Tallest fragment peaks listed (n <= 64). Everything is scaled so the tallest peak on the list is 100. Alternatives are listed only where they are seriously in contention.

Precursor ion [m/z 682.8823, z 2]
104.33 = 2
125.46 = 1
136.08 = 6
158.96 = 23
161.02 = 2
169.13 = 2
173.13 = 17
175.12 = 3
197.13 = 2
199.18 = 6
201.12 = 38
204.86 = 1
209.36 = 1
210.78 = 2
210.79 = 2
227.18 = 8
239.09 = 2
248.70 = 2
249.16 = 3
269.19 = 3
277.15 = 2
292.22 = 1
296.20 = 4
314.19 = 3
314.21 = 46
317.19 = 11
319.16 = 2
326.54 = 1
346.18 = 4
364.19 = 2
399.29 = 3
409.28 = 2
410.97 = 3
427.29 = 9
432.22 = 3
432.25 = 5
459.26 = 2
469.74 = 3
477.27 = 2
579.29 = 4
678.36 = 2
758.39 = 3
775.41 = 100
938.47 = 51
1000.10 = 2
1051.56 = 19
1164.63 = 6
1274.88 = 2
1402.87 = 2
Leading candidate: SLLLYPVFDAAR (99%)
Chemical formula: C65H101N15O17
Theoretical neutral mass: 1363.7500 Da
Intensity explained: 82%
Backbone bonds with an ion: 8 of 11
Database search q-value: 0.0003
Stretches of unproven order: S1-L2, P6-V7
Fragment annotation:
ion	m/z
y1 +R	175.12
y3 +AA	317.19
y4 +D	432.22
y5 +F	579.29
y7 +PV	775.41
y8 +Y	938.47
y8(2+)	469.74
y9 +L	1051.56
y10 +L	1164.63
b2 +SL	201.12
b3 +L	314.21
b4 +L	427.29
y7-NH3	758.39
b3-H2O	296.20
b4-H2O	409.28
a2	173.13
a4	399.29
internal PV-CO	169.13
internal PV	197.13
internal LL-CO	199.18
internal LL	227.18
internal LY-CO	249.16
internal LY	277.15
imm(Y)	136.08

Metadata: organism=Nitrososphaera viennensis EN76. The sample: strain: EN76; material: membrane fraction; medium: freshwater medium with ammonium chloride and pyruvate; setting: continuous bioreactor culture; extract: n-dodecyl-beta-D-maltoside solubilised membrane proteins, gel bands. Enzymatic digestion was performed using trypsin. Analysis was carried out on Q Exactive HF. The software merged each recognised isotope cluster into one peak at charge 1.